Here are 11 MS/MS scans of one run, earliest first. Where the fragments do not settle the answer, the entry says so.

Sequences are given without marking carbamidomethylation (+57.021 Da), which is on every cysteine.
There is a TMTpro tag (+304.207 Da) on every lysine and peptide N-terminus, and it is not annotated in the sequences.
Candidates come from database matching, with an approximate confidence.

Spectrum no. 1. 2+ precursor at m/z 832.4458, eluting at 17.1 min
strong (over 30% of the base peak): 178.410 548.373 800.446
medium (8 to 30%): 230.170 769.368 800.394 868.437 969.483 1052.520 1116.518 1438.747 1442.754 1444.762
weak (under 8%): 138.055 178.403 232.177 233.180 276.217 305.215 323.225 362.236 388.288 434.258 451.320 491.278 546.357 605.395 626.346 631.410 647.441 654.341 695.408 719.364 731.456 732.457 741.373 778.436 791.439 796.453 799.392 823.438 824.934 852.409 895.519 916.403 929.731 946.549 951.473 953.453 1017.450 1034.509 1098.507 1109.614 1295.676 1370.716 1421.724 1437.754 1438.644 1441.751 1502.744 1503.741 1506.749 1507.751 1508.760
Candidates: unidentified

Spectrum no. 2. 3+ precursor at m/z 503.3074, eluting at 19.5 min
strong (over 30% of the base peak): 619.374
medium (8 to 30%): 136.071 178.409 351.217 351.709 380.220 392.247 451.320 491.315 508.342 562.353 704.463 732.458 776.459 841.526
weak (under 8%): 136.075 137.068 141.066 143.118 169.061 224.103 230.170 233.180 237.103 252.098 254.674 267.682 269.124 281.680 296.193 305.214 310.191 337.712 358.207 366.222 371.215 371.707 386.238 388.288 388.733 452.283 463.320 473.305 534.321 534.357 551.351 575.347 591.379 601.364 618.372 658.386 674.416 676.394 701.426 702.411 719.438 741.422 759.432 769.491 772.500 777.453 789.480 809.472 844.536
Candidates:
  SVAGIGQT(-h2o)GK 0.90
Peak assignments:
- 451.320: y1
- 508.342: y2
- 254.674: y2^2
- 591.379: y3
- 296.193: y3^2
- 719.438: y4
- 776.459: y5
- 388.733: y5^2
- 392.247: b1
- 491.315: b2
- 562.353: b3
- 619.374: b4
- 732.458: b5
- 789.480: b6
- 701.426: y4-18
- 702.411: y4-17
- 351.217: y4-18^2
- 351.709: y4-17^2
- 759.432: y5-17
- 380.220: y5-17^2
- 473.305: b2-18
- 601.364: b4-18
- 463.320: a2
- 534.357: a3
- 704.463: a5
- 141.066: internal T(-h2o)G
- 269.124: internal GQT(-h2o)
- 305.214: whole tag

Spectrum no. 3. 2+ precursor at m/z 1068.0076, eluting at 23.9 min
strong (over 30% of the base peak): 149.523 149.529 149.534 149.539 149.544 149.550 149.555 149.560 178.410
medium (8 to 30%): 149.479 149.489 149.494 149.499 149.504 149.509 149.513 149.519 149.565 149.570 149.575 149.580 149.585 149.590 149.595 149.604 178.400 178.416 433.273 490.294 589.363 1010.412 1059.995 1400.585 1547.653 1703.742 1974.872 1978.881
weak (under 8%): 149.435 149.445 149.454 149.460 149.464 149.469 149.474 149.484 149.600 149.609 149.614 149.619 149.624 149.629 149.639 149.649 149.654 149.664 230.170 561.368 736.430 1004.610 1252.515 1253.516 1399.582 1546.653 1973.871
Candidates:
  QGVFFNQGQCCTAASR 0.85
Peak assignments:
- 1010.412: y9
- 1252.515: y11
- 1399.582: y12
- 1546.653: y13
- 433.273: b1
- 490.294: b2
- 589.363: b3
- 736.430: b4
- 561.368: a3
- 1253.516: y11 iso1
- 1400.585: y12 iso1

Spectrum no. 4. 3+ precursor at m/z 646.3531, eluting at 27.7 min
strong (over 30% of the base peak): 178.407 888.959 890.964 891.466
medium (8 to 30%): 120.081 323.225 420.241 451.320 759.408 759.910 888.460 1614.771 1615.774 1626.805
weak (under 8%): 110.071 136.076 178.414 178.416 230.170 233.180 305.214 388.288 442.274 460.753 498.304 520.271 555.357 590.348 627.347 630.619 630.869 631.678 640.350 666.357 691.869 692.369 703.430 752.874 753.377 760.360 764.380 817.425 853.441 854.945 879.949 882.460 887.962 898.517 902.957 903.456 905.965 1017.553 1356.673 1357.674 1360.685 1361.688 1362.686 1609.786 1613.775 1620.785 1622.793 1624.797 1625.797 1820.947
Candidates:
  DLGLAQDSATSTK with a sodium ion in place of a proton (+21.982 Da); the site is not settled 0.40
Peak assignments:
- 451.320: y1
- 898.517: y6
- 759.408: y12^2
- 420.241: b1
- 590.348: b3
- 703.430: b4
- 640.350: precursor-18^3
- 305.214: whole tag
- 759.910: y12^2 iso1

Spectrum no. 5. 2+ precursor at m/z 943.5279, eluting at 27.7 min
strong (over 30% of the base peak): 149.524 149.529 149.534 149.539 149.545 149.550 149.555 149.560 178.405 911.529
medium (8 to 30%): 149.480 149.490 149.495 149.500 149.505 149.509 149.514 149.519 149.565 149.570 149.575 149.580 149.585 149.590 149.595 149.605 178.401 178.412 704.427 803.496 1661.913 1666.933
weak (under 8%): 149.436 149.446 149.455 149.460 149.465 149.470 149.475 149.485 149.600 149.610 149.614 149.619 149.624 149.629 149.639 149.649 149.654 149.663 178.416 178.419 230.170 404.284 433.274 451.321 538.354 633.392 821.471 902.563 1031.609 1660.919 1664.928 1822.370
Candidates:
  QSLAVVEQEM(ox)K 0.55
Peak assignments:
- 451.321: y1
- 433.274: b1
- 633.392: b3
- 704.427: b4
- 803.496: b5
- 902.563: b6
- 1031.609: b7
- 911.529: precursor-64^2

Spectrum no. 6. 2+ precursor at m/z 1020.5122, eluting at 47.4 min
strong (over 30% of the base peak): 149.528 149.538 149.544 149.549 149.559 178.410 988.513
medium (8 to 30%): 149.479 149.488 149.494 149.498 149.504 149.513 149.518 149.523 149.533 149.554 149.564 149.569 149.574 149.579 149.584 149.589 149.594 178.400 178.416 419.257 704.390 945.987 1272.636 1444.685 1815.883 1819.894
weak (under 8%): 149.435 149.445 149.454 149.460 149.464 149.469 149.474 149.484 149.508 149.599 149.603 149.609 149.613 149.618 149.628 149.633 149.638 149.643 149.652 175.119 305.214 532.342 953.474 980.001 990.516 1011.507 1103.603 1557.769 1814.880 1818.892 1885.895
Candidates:
  NIGDQSAINELMQM(ox)R 0.35
  NIGDQSAINELM(ox)QMR 0.35
Peak assignments for the leading candidate:
- 175.119: y1
- 419.257: b1
- 532.342: b2
- 704.390: b4
- 990.516: b7
- 1103.603: b8
- 1272.636: y11-64
- 1444.685: y13-64
- 1557.769: y14-64
- 988.513: precursor-64^2
- 1011.507: precursor-18^2
- 305.214: whole tag

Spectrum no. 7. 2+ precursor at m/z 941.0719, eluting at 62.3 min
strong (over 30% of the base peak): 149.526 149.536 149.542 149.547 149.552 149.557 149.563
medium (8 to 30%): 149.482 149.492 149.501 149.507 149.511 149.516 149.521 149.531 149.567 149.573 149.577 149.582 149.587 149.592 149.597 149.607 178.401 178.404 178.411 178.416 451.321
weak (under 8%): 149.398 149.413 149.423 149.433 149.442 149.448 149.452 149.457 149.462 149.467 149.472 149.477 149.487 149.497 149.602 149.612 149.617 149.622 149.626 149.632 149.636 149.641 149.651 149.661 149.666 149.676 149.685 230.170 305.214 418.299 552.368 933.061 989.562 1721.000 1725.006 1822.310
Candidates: unassigned

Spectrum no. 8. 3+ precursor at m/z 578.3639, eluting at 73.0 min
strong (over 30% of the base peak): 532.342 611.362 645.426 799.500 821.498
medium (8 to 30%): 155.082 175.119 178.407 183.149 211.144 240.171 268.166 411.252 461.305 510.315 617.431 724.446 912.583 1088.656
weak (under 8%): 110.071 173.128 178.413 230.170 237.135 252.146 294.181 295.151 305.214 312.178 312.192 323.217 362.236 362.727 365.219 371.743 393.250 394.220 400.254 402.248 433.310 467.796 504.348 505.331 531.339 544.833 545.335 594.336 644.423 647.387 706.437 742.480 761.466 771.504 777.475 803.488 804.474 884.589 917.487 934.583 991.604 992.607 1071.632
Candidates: no peptide assigned

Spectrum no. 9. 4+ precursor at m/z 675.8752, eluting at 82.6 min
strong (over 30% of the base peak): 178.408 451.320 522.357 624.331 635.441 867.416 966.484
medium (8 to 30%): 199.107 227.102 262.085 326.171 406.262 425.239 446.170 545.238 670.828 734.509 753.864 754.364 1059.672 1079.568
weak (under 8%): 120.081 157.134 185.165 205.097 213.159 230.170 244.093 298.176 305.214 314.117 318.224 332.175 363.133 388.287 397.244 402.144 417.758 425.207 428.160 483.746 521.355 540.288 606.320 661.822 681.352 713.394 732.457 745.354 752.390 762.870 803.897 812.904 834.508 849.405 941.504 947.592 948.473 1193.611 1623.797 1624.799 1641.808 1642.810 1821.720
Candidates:
  TW(diox)GADVINM(ox)TTVPEVVLAK 0.90
Peak assignments:
- 451.320: y1
- 522.357: y2
- 635.441: y3
- 318.224: y3^2
- 734.509: y4
- 1059.672: y7
- 406.262: b1
- 624.331: b2
- 681.352: b3
- 752.390: b4
- 867.416: b5
- 966.484: b6
- 1079.568: b7
- 1193.611: b8
- 1641.808: b12
- 606.320: b2-18
- 849.405: b5-18
- 948.473: b6-18
- 1623.797: b12-18
- 1624.799: b12-17
- 185.165: internal VI-28
- 199.107: internal PE-28
- 213.159: internal VI
- 227.102: internal PE
- 244.093: internal GAD
- 262.085: internal NM(ox)
- 298.176: internal TVP
- 326.171: internal VPE
- 363.133: internal NM(ox)T
- 425.239: internal VPEV
- 305.214: whole tag
- 1642.810: b12 iso1

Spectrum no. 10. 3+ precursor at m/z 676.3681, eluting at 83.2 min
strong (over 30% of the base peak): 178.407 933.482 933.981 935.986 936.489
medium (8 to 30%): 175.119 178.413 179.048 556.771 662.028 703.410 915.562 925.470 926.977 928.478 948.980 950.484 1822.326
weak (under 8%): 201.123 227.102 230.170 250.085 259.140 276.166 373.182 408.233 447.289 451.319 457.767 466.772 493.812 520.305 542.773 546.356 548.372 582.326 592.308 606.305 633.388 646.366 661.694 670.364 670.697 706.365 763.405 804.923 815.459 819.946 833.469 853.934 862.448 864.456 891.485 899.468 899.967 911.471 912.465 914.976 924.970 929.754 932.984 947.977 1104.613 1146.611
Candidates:
  NTLCAPEVISLINTR plus a sodium ion in place of a proton (+21.982 Da), site not determined 0.40
Peak assignments:
- 175.119: y1
- 276.166: y2
- 703.410: y6
- 915.562: y8
- 582.326: y10^2
- 804.923: y14^2
- 520.305: b2
- 633.388: b3
- 864.456: b5
- 259.140: y2-17
- 373.182: y3-17
- 1146.611: y10-17
- 670.364: precursor-18^3
- 670.697: precursor-17^3

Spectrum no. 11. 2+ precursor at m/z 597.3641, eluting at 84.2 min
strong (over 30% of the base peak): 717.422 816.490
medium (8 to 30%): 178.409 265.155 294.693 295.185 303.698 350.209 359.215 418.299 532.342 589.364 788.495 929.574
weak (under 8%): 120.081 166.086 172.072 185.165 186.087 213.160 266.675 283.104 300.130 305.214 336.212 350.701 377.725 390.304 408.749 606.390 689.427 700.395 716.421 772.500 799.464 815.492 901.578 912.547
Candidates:
  LNGQVLVF 0.99
Peak assignments:
- 166.086: y1
- 265.155: y2
- 418.299: b1
- 532.342: b2
- 589.364: b3
- 717.422: b4
- 816.490: b5
- 929.574: b6
- 700.395: b4-17
- 799.464: b5-17
- 912.547: b6-17
- 390.304: a1
- 689.427: a4
- 788.495: a5
- 901.578: a6
- 172.072: internal NG
- 185.165: internal VL-28
- 186.087: internal GQ
- 213.160: internal VL
- 300.130: internal NGQ
- 120.081: immonium F
- 305.214: whole tag

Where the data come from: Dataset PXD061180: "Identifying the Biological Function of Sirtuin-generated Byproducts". The sample is from Homo sapiens. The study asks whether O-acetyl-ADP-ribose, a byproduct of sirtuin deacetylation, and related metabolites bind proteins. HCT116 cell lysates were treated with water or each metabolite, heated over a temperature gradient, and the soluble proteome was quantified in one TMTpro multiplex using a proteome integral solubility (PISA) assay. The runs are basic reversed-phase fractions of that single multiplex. Recorded for this sample: strain: HCT116; material: cell lysate; extract: soluble fraction after 48-58 °C heat gradient; multiplexed treatments: water control, O-acetyl-ADP-ribose, ADP-ribose, nicotinamide, NAD, AMP (1 mM each). Digest: trypsin. Spectra were recorded on Orbitrap Fusion Lumos using HCD fragmentation.